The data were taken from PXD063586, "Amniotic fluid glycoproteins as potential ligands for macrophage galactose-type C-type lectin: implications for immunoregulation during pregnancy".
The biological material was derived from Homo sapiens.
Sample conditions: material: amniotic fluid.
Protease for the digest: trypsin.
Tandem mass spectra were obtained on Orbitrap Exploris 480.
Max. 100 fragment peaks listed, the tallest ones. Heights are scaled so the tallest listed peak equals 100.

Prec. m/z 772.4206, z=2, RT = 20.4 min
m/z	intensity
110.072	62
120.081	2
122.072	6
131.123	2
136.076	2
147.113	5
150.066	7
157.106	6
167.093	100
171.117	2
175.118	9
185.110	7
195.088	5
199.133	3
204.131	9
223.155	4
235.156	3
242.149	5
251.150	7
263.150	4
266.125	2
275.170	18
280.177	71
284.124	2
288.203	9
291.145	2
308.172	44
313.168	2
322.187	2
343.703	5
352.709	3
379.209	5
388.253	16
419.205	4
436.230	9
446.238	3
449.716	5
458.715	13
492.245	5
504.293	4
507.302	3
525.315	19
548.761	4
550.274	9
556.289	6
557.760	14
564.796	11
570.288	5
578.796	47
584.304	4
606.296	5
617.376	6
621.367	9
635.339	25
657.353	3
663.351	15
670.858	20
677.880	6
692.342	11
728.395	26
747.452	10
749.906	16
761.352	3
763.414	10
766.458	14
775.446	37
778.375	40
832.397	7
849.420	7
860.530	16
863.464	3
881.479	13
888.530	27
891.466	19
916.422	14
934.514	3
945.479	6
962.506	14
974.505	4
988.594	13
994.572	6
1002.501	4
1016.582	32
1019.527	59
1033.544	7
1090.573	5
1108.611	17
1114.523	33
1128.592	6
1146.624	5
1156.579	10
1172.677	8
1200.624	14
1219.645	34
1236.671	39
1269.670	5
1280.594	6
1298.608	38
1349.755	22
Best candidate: H(cam)IQNIDIQHLAGK - leaning, 80% / (cam)-HIQNIDIQHLAGK - doubtful, 5%
Protein's organism: Homo sapiens
Observed mass: 1542.827 Da
Marked peaks, assuming the first:
| m/z | ion |
|---|---|
| 167.093 | a1 |
| 280.177 | a2 |
| 110.072 | imm(H) |
| 1019.527 | b8 |
| 578.796 | b9 2+ |
| 308.172 | b2 |
| 1236.671 | y11 |
| 1219.645 | y11-NH3 |
| 635.339 | b10 2+ |
| 1349.755 | y12 |
| 670.858 | b11 2+ |
| 525.315 | y5 |
| 891.466 | b7 |
| 275.170 | y3 |
| 1108.611 | y10 |
| 388.253 | y4 |
| 663.351 | b5 |
| 766.458 | y7 |
| 881.479 | y8 |
| 763.414 | parent-H2O 2+ |
| 1156.579 | b9 |
| 550.274 | b4 |
| 436.230 | b3 |
| 251.150 | HL internal |
| 994.572 | y9 |
| 1128.592 | a9 |
| 379.209 | IQH internal |
| 242.149 | IQ internal |
| 1269.670 | b10 |
| 147.113 | y1 |
| 570.288 | b9-NH3 2+ |
| 1002.501 | b8-NH3 |
| 419.205 | b3-NH3 |
| 223.155 | HL-CO internal |
| 446.238 | b7 2+ |
| 761.352 | b6-NH3 |
| 322.187 | HLA internal |
| 266.125 | QH internal |